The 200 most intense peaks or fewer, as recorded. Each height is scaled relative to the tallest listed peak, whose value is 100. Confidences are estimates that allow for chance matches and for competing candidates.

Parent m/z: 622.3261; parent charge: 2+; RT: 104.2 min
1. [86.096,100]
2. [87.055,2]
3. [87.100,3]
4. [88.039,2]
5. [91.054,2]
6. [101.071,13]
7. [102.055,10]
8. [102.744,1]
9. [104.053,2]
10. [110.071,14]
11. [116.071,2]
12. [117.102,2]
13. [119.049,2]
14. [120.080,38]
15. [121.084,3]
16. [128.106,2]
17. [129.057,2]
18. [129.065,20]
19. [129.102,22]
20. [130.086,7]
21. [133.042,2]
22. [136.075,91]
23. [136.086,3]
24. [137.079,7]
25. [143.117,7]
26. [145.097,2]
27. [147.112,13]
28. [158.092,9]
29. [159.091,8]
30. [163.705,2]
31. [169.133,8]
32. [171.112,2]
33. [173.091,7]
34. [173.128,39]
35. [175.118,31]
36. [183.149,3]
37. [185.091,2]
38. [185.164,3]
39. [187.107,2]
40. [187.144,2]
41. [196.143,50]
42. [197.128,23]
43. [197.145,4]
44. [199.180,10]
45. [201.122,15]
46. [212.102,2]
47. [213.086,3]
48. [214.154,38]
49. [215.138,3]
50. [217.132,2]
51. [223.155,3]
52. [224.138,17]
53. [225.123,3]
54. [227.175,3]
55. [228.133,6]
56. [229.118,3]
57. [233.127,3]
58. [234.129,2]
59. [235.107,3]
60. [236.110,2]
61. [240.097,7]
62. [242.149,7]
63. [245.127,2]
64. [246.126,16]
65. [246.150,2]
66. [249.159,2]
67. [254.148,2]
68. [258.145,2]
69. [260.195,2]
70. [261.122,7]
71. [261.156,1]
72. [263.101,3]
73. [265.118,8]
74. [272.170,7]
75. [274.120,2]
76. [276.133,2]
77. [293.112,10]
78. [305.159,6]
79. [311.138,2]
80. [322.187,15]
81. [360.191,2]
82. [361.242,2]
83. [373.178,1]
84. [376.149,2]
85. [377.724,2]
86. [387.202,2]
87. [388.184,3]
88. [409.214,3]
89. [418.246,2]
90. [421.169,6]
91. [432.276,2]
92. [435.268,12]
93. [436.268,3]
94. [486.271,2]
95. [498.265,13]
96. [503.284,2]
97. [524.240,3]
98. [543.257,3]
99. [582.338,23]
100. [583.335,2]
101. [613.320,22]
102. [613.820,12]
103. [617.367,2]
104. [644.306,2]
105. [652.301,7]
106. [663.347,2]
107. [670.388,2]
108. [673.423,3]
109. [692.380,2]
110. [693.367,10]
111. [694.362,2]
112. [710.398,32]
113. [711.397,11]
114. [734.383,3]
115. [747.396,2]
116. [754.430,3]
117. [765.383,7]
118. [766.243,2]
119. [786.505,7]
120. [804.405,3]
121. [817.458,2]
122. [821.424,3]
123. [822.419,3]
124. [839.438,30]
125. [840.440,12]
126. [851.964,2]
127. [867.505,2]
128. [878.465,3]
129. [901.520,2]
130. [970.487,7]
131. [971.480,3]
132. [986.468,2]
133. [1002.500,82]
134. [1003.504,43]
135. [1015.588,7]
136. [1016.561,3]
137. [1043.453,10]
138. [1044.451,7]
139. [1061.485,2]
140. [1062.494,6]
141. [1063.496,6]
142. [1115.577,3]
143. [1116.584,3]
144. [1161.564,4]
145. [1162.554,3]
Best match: QIYEQFLFR
Confidence: 99%
Runners-up: none
Modified residues: none; Mass error: -1.7 ppm; Explained intensity: 58%; Bond coverage: 8 of 8; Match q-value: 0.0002; Species: Mytilus edulis; Observed mass: 1242.638 Da
Fragment assignments: y1 at 175.118 | y2 at 322.187 | y3 at 435.268 | y4 at 582.338 | y5 at 710.398 | y6 at 839.438 | y7 at 1002.500 | y8 at 1115.577 | b2 at 242.149 | y1-NH3 at 158.092 | y2-NH3 at 305.159 | y3-NH3 at 418.246 | y5-NH3 at 693.367 | y6-H2O at 821.424 | y6-NH3 at 822.419 | b2-H2O at 224.138 | b2-NH3 at 225.123 | b3-H2O at 387.202 | b3-NH3 at 388.184 | b5-H2O at 644.306 | a1 at 101.071 | a2 at 214.154 | p-H2O²⁺ at 613.320 | internal YE-CO at 265.118 | internal QF at 276.133 | internal YE at 293.112 | internal YEQ at 421.169 | imm L/I at 86.096 | imm E at 102.055 | imm F at 120.080 | imm Y at 136.075 | imm L/I M+1 at 87.100 | imm F M+1 at 121.084 | imm Y M+1 at 137.079 | y3 M+1 at 436.268 | p-H2O²⁺ M+1 at 613.820 | y5 M+1 at 711.397 | y6 M+1 at 840.440 | y7 M+1 at 1003.504 | y8 M+1 at 1116.584

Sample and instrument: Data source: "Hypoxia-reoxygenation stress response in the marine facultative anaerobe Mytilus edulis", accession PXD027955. This one is from Mytilus edulis. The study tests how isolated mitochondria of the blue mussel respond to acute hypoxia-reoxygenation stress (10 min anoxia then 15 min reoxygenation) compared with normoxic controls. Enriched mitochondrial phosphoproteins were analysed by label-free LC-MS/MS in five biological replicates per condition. Sample details: material: digestive gland mitochondria; extract: phosphoprotein enrichment; treatment: hypoxia-reoxygenation (10 min anoxia, 15 min reoxygenation). Protease: trypsin. Spectra were acquired on Q Exactive.